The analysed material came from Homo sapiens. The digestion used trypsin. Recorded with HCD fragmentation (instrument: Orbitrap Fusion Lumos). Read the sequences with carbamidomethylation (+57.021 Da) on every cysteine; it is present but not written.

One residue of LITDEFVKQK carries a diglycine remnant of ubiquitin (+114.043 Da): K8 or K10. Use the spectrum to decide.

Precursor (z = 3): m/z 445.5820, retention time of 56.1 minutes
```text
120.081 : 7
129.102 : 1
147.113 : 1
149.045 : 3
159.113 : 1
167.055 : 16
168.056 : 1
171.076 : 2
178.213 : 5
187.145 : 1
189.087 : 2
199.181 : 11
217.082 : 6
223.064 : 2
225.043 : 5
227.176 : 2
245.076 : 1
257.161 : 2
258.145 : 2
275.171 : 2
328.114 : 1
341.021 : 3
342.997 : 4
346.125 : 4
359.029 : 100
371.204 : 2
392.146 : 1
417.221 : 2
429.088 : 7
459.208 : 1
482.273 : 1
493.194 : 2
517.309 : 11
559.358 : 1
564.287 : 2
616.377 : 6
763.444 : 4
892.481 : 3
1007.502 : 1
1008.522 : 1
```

The modification is on K8: LITDEFVK(+114.04)QK. Supporting ion data: y1 at 147.113 and y2 at 275.171. Fit: K8, not K10.

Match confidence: confident
Matched peaks: 199.18 [a2] | 517.31 [y3] | 120.08 [imm F] | 616.38 [y4] | 763.44 [y5] | 346.13 [int. TDE] | 892.48 [y6] | 258.15 [y2-NH3] | 227.18 [b2] | 257.16 [y2-H2O] | 275.17 [y2] | 493.19 [int. TDEF] | 392.15 [int. DEF] | 1007.50 [y7] | 129.10 [y1-H2O] | 147.11 [y1] | 328.11 [int. TDE-H2O] | 459.21 [int. ITDE]